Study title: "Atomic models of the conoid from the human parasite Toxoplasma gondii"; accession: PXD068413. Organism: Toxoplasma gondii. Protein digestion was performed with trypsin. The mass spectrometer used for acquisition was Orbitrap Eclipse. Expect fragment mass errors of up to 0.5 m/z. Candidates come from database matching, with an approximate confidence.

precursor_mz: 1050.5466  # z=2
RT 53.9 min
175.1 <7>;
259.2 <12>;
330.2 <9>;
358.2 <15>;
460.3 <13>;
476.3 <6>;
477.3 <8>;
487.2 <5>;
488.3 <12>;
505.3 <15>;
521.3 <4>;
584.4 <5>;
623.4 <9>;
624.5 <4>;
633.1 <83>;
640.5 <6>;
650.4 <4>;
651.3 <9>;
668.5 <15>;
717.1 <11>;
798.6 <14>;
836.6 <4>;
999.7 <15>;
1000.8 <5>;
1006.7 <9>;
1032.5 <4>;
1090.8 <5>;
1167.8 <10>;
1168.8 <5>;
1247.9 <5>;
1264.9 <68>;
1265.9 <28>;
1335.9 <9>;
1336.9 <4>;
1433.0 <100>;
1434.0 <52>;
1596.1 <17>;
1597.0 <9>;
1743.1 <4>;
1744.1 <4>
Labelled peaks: {"175.1": "y(1)", "999.7": "y(9)", "1167.8": "y(11)", "584.4": "y(11)^2", "1264.9": "y(12)", "633.1": "y(12)^2", "1335.9": "y(13)", "1433.0": "y(14)", "717.1": "y(14)^2", "1596.1": "y(15)", "798.6": "y(15)^2", "1743.1": "y(16)", "259.2": "b(3)", "358.2": "b(4)", "505.3": "b(5)", "668.5": "b(6)", "836.6": "b(8)", "1247.9": "y(12)-NH3", "487.2": "b(5)-H2O", "488.3": "b(5)-NH3", "650.4": "b(6)-H2O", "651.3": "b(6)-NH3", "330.2": "a(4)", "477.3": "a(5)", "640.5": "a(6)", "1000.8": "y(9) M+1", "1168.8": "y(11) M+1", "1265.9": "y(12) M+1", "1336.9": "y(13) M+1", "1434.0": "y(14) M+1", "1597.0": "y(15) M+1", "1744.1": "y(16) M+1"}
Peptide: SGNVFYPAPPAPTGQAELKR, firm, 99%
Elemental formula: C95H146N26O28
Theoretical neutral mass: 2099.0800 Da
Bond coverage: 9 of 19
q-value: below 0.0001
Protein match: Uncharacterized protein (TGME49_274160, S8F5F5)
Residues: 414-433
Species: Toxoplasma gondii